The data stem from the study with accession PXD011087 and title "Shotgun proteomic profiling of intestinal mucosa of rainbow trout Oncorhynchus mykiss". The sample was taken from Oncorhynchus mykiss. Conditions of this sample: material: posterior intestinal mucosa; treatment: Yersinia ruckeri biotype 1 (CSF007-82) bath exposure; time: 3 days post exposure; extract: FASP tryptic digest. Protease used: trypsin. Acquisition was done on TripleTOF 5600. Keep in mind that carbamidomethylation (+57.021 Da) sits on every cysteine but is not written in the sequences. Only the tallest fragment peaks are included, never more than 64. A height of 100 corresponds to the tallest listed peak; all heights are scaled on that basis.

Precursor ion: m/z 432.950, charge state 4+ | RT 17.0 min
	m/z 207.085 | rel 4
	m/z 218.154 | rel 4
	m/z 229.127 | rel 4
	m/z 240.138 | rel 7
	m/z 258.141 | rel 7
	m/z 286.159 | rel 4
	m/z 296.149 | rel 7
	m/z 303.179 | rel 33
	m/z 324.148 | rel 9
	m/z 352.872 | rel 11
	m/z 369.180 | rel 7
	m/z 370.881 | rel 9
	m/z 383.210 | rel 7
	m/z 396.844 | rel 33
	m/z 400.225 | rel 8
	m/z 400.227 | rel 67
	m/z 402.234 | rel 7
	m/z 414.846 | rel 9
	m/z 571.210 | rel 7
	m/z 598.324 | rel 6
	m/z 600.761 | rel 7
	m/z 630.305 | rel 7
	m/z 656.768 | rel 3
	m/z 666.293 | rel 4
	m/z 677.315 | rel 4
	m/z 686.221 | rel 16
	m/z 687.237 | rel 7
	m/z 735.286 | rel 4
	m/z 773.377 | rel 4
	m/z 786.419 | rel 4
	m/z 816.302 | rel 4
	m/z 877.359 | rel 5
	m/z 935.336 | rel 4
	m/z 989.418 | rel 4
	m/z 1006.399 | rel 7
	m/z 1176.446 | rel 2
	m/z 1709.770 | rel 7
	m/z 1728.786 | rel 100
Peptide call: HWSCDEKEKEPGAR [very likely, 90%]
Modified residues: only the fixed ones
Molecular formula: C72H109N23O25S
Theoretical neutral mass: 1727.7686 Da
Cleavages seen: 6 of 13
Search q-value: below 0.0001
Protein's organism: Oncorhynchus mykiss
Stretches of unproven order: H1-W2, S3-C4, D5-K7, E8-K9, G12-R14
Explained peaks:
  1728.786 parent
  400.227 y4
  303.179 y3
  324.148 b2
  383.210 y4-NH3
  296.149 a2
  571.210 b4
  600.761 b9++
  229.127 y2-NH3
  786.419 y7
  656.768 b10-NH3++